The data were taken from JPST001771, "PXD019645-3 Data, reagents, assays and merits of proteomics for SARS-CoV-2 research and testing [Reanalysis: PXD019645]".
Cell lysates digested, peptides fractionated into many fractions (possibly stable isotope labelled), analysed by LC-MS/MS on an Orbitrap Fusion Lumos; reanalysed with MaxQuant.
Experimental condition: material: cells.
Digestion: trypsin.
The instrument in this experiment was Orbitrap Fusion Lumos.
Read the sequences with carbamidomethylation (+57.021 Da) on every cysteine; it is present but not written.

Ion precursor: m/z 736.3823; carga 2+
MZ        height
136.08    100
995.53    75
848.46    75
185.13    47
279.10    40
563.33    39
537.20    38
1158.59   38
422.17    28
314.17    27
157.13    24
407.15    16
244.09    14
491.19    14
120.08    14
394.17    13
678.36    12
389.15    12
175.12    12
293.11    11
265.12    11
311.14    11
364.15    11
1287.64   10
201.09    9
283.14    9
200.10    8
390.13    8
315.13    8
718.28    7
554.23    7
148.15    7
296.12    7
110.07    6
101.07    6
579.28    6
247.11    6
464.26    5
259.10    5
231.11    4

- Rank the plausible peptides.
  #1 LAEYFIGDVFAAR [almost certain, 99%]

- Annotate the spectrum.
  120.08 is immonium F | 136.08 is immonium Y | 157.13 is a2 | 175.12 is y1 | 185.13 is b2 | 201.09 is int AE | 265.12 is int EY-CO | 283.14 is int YF-CO | 293.11 is int EY | 311.14 is int YF | 314.17 is b3 | 364.15 is int AEY | 464.26 is y4 | 563.33 is y5 | 678.36 is y6 | 848.46 is y8 | 995.53 is y9 | 1158.59 is y10 | 1287.64 is y11

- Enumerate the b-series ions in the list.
  b2 and b3.

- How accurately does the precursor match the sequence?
  Theoretical m/z 736.3826; mass error -0.5 ppm.

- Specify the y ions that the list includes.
  y1, y4, y5, y6, y8, y9, y10 and y11.

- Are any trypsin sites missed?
  Count: 0.